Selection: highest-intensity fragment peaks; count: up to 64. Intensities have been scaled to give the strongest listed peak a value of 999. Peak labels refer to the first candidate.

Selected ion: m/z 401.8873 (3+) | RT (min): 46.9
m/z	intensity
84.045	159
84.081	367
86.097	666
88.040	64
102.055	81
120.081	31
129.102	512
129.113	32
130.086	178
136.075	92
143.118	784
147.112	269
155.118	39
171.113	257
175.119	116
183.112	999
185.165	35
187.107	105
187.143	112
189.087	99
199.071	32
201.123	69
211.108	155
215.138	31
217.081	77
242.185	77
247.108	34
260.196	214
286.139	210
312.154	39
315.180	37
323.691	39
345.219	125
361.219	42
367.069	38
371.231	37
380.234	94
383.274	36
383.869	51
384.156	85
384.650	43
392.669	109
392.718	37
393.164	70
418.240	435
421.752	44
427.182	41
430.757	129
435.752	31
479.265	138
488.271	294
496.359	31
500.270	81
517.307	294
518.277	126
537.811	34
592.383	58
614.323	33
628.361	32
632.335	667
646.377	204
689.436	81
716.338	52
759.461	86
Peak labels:
- y1 +K, 147.11
- y2 +L, 260.20
- y4 +EE, 518.28
- y5 +K, 646.38
- y5²⁺, 323.69
- y6 +L, 759.46
- y6²⁺, 380.23
- y7²⁺ +T, 430.76
- y8²⁺ +D, 488.27
- y9²⁺ +V, 537.81
- y1-H2O, 129.10
- y1-NH3, 130.09
- y2-H2O, 242.19
- y3-H2O, 371.23
- y4-H2O, 500.27
- y5-H2O, 628.36
- y5-NH3²⁺, 315.18
- y7-H2O²⁺, 421.75
- y8-H2O²⁺, 479.27
- b2-H2O, 211.11
- b4-H2O, 427.18
- a1, 102.06
- a2, 201.12
- imm(E-H2O), 84.05
- imm(K-NH3), 84.08
- imm(L/I), 86.10
- imm(D), 88.04
Match: EVDTLKEELK - 99%
Modifications: none
Matched intensity: 44%
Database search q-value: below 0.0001
From protein: DNA-directed RNA polymerase subunit beta' (rpoC, A0ABM5M3F4)
Location: 187-196
Protein's organism: Bacillus atrophaeus

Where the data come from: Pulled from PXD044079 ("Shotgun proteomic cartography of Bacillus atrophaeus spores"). Organism(s): Bacillus atrophaeus ATCC 9372. Conditions of this sample: strain: ATCC 9372; material: spores; extract: SDS-PAGE single band, trypsin digest. Proteolytic enzyme: trypsin. Acquired on Q Exactive HF.